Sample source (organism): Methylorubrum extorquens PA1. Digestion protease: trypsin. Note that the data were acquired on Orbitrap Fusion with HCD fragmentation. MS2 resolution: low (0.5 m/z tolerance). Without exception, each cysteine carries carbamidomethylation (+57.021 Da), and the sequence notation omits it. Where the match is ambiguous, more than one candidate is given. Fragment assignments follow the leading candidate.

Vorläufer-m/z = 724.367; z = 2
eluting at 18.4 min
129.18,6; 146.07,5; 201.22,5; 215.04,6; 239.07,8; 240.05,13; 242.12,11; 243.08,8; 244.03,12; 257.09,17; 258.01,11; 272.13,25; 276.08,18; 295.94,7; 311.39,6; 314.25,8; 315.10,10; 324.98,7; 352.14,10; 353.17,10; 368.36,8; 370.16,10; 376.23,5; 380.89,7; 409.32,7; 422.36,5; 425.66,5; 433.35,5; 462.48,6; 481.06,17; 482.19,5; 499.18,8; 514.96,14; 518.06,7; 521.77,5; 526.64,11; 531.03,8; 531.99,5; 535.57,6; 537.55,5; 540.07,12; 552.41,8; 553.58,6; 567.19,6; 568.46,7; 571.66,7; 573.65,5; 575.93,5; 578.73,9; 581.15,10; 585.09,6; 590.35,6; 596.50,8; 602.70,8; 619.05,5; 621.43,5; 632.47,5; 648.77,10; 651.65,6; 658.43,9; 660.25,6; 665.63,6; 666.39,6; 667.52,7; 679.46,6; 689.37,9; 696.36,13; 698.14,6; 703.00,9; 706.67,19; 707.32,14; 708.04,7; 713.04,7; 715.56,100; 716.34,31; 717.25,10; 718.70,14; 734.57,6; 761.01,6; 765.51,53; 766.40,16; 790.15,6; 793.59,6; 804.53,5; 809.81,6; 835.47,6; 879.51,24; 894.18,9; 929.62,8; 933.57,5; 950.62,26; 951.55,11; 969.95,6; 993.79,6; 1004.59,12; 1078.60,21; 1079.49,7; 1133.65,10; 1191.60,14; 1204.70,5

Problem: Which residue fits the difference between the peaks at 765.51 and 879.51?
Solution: Gap: 114.00 | Match: asparagine (N) | Residue mass: 114.04

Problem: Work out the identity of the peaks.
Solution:
| m/z | ion |
|---|---|
| 239.07 | b2-H2O |
| 240.05 | b2-NH3 |
| 257.09 | b2 |
| 272.13 | y2 |
| 352.14 | b3-H2O |
| 353.17 | b3-NH3 |
| 370.16 | b3 |
| 409.32 | y3 |
| 540.07 | y9²⁺ or y4 |
| 552.41 | b5-NH3 |
| 666.39 | b6-NH3 |
| 715.56 | prec-H2O²⁺ |
| 765.51 | y6 |
| 766.40 | y6 M+1 |
| 879.51 | y7 |
| 950.62 | y8 |
| 951.55 | y8 M+1 |
| 1078.60 | y9 |
| 1079.49 | y9 M+1 |
| 1191.60 | y10 |

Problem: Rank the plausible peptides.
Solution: QQIQANPQMHPR (0.99)

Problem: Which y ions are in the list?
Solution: y2, y3, y6, y7, y8, y9 and y10.

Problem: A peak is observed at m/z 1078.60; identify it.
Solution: m/z: 1078.60 | Ion: y9 | Description: the last 9 residues (QANPQMHPR), charge 1+

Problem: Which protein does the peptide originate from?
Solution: Coenzyme PQQ synthesis protein B (pqqB, A9W3R2), residues 62 to 73.